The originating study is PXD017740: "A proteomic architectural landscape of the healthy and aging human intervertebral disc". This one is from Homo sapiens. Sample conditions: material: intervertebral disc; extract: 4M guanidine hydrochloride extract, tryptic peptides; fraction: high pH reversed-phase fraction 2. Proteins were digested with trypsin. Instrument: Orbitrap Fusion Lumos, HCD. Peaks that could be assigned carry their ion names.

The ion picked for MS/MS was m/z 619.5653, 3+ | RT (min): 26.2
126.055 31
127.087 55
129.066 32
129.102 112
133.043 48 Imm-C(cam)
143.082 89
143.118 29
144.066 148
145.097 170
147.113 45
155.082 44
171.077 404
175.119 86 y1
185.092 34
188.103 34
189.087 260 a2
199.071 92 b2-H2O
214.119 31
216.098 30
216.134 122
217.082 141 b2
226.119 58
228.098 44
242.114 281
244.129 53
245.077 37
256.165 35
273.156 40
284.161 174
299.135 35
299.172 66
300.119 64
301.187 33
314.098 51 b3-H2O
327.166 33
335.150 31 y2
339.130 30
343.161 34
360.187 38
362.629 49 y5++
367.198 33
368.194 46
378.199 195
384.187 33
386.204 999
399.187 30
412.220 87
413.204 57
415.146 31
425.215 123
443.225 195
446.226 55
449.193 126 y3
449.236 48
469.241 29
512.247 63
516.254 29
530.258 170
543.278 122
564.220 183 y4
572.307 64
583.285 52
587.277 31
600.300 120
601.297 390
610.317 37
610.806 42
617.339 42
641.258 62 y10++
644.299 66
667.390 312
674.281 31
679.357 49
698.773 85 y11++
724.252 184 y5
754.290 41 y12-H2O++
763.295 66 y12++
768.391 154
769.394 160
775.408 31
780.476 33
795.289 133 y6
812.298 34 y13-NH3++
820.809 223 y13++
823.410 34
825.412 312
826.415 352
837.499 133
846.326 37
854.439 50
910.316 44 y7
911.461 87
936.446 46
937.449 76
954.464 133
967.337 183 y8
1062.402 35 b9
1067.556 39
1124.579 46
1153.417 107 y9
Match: N(deam)TDEDKWGDAC(cam)DNC(cam)R 98%
PTMs: deamidation on N1, carbamidomethylation on C11 and carbamidomethylation on C14; Molecular formula: C71H105N23O32S2; Monoisotopic mass: 1855.6737 Da; Precursor mass error: +0.2 ppm; Cleavages seen: 13 of 14; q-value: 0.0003; Source protein: Cartilage oligomeric matrix protein (COMP, P49747); Precursor neutral mass: 1855.674 Da; Order not shown by the fragments: N1-T2